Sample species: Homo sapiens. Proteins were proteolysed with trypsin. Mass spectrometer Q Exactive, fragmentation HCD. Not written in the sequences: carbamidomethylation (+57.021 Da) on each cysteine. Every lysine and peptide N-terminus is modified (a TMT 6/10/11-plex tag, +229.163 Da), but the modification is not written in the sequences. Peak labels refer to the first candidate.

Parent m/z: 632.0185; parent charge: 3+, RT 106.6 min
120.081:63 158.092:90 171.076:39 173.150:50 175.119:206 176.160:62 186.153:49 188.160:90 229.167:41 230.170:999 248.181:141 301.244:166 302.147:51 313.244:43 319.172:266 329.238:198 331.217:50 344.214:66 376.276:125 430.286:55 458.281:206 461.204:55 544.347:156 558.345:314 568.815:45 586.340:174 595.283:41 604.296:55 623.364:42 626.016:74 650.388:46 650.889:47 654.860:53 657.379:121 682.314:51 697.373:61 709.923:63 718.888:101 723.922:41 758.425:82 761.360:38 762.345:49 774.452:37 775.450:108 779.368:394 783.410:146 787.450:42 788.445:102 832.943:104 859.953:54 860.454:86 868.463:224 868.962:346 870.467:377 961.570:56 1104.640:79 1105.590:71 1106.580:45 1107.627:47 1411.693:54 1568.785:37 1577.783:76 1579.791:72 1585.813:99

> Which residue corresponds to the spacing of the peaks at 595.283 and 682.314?
The difference is 87.031, which corresponds to serine (S), residue mass 87.032.

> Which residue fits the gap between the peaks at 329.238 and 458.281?
Gap of 129.043 observed, consistent with residue mass 129.043 for glutamate (E).

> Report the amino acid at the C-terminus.
Arginine [R].

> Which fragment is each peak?
| m/z | ion |
|---|---|
| 175.119 | y1 |
| 319.172 | y3 |
| 595.283 | y5 |
| 682.314 | y6 |
| 779.368 | y7 |
| 568.815 | y8^2+ |
| 654.860 | y10^2+ |
| 718.888 | y11^2+ |
| 783.410 | y12^2+ |
| 329.238 | b1 |
| 458.281 | b2 |
| 586.340 | b3 |
| 657.379 | b4 |
| 758.425 | b5 |
| 558.345 | b6^2+ |
| 650.388 | b8^2+ |
| 723.922 | b9^2+ |
| 788.445 | b10^2+ |
| 158.092 | y1-NH3 |
| 302.147 | y3-NH3 |
| 761.360 | y7-H2O |
| 762.345 | y7-NH3 |
| 301.244 | a1 |
| 430.286 | a2 |
| 626.016 | precursor-H2O^3+ |
| 461.204 | internal PSFE |
| 120.081 | immonium F |
| 230.170 | tag ion |
| 650.889 | b8^2+ isotope |

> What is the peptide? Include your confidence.
#1 VEQATKPSFESGR, confident

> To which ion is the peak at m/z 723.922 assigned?
mz=723.922; ion=b9^2+; description=the first 9 residues (VEQATKPSF), charge 2+

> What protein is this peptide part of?
RNA-binding motif protein, X chromosome (RBMX, P38159), residues 81 to 93.

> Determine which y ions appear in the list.
y1, y3, y5, y6, y7, y8, y10, y11 and y12.